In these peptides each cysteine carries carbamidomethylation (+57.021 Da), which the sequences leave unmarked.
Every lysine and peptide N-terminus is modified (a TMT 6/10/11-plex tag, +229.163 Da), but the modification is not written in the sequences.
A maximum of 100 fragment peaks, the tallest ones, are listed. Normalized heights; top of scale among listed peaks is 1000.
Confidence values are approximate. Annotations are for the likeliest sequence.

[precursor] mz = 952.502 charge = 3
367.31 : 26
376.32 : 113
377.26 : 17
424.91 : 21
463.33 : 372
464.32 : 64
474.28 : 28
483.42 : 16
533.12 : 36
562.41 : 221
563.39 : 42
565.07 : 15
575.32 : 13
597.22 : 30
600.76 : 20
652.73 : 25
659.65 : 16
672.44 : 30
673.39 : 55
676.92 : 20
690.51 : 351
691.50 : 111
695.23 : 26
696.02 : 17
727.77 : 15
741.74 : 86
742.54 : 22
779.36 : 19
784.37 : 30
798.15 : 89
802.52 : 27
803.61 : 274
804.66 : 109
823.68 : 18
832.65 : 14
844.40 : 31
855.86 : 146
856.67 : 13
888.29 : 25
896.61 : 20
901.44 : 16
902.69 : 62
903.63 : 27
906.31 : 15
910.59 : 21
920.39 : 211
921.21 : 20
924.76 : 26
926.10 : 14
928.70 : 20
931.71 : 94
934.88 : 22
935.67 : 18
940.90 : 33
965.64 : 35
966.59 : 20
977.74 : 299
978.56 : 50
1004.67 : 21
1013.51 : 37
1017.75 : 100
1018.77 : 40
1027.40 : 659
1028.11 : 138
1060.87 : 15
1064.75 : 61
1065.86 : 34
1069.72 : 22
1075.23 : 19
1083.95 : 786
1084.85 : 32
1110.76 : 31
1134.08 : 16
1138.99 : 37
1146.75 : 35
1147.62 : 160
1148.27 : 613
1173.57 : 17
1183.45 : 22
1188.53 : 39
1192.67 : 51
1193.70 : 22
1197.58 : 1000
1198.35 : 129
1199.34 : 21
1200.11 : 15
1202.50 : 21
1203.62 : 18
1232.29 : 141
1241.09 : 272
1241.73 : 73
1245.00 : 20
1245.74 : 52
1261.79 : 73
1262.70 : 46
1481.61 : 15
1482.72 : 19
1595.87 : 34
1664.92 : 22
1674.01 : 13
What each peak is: y1 at 376.32, y2 at 463.33, y3 at 562.41, y4 at 690.51, y5 at 803.61, y6 at 902.69, y7 at 1017.75, y8 at 1146.75, y9 at 1261.79, y13 2+ at 896.61, b1 at 367.31, b7 at 965.64, b8 at 1064.75, b9 at 1192.67, b11 2+ at 741.74, b12 2+ at 798.15, b13 2+ at 855.86, b14 2+ at 920.39, b15 2+ at 977.74, b16 2+ at 1027.40, b17 2+ at 1083.95, b18 2+ at 1147.62, b19 2+ at 1197.58, b20 2+ at 1241.09, y4-H2O at 672.44, y1 isotope at 377.26, y3 isotope at 563.39, y4 isotope at 691.50, y5 isotope at 804.66, y6 isotope at 903.63, b7 isotope at 966.59, y7 isotope at 1018.77, b8 isotope at 1065.86, b9 isotope at 1193.70, y9 isotope at 1262.70
ID: HPSVESVVQCEIDEDVIQVSK [99%]
Calculated monoisotopic mass: 2854.4788 Da | Explained intensity: 70% | From protein: Spermidine synthase (SRM, P19623) | Residues: 114-134 | Measured neutral mass: 2854.484 Da

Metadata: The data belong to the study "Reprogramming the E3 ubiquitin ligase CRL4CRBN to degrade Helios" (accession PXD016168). The specimen is from Homo sapiens. Digestion was done with trypsin. Precursors were fragmented using CID; instrument: Orbitrap Fusion Lumos. Expect fragment mass errors of up to 0.5 m/z.